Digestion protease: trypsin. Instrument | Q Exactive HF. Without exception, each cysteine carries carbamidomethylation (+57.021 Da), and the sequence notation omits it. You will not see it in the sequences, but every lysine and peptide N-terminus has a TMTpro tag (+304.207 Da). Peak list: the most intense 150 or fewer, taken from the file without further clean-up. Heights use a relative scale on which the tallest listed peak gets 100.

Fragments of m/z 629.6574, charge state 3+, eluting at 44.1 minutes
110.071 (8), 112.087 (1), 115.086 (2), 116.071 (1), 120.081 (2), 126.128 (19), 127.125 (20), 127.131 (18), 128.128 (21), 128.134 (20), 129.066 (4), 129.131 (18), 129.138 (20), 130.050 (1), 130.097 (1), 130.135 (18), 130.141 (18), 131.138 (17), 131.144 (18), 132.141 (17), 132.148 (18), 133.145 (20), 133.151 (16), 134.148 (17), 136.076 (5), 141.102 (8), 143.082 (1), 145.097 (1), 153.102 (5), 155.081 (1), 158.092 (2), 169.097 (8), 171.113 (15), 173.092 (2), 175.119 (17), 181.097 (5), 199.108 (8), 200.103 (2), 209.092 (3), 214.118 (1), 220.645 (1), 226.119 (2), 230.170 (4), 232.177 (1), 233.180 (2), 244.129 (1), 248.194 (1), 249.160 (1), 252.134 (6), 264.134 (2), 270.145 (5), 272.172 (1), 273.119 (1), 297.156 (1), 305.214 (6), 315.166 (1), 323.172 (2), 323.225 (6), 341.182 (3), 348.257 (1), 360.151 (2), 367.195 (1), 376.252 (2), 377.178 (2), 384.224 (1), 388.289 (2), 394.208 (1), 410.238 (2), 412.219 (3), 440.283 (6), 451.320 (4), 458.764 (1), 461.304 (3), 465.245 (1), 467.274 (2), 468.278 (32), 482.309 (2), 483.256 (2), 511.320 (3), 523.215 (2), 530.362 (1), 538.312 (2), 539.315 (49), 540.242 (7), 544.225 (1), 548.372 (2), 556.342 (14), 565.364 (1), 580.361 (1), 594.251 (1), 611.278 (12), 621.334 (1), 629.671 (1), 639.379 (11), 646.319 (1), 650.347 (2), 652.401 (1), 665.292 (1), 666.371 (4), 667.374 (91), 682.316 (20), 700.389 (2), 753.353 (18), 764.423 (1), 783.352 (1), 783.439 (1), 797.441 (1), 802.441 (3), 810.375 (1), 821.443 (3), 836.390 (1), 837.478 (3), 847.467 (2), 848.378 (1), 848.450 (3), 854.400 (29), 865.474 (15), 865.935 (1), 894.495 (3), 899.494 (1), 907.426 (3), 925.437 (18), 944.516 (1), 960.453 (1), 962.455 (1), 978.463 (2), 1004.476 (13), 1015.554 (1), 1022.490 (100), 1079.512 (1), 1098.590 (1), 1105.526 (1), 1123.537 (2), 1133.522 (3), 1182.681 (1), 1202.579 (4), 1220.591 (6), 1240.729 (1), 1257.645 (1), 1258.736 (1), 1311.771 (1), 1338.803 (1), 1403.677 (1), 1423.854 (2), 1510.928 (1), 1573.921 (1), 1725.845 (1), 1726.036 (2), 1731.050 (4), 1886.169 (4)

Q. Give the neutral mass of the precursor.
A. It is 1885.950 Da, since (m/z − 1.00728) × 3 gives that value.

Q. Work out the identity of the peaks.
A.
ion	m/z
y1 +R	175.119
y3 +SD	377.178
y4 +Y	540.242
y5 +A	611.278
y6 +A	682.316
y7 +A	753.353
y8 +T	854.400
y9 +A	925.437
y10 +P	1022.490
y11 +T	1123.537
y12 +P	1220.591
b1 +Y	468.278
b2 +A	539.315
b3 +Q	667.374
b4 +P	764.423
b5 +T	865.474
y1-NH3	158.092
y2-NH3	273.119
y3-NH3	360.151
y4-NH3	523.215
y5-NH3	594.251
y6-NH3	665.292
y8-H2O	836.390
y9-H2O	907.426
y10-H2O	1004.476
y11-H2O	1105.526
y12-H2O	1202.579
b3-NH3	650.347
b5-H2O	847.467
b5-NH3	848.450
b6-H2O	944.516
b7-H2O	1015.554
a1	440.283
a2	511.320
a3	639.379
a5	837.478
internal-AA-CO	115.086
internal-PA-CO	141.102
internal-AA	143.082
internal-AT-CO	145.097
internal-AT-H2O	155.081
internal-PA	169.097
internal-PT-CO	171.113
internal-AT	173.092
internal-PT-H2O	181.097
internal-PT	199.108
internal-AQ	200.103
internal-AAA	214.118
internal-QP	226.119
internal-ATA	244.129
internal-TPA-H2O	252.134
internal-TPA	270.145
internal-AQP	297.156
internal-ATAA	315.166
internal-PATA	341.182
internal-PTPA	367.195
internal-PATAA	412.219
internal-PATAAA	483.256
imm(R-NH3)	112.087
imm(Y)	136.076
whole tag	305.214
reporter	126.128
reporter	127.125
reporter	127.131
reporter	128.128
reporter	128.134
reporter	129.131
reporter	129.138
reporter	130.135
reporter	130.141
reporter	131.138
reporter	131.144
reporter	132.141
reporter	132.148
reporter	133.145
reporter	133.151
reporter	134.148

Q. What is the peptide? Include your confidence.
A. YAQPTPATAAAYSDR, probability 99%

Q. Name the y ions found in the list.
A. y1, y3, y4, y5, y6, y7, y8, y9, y10, y11 and y12.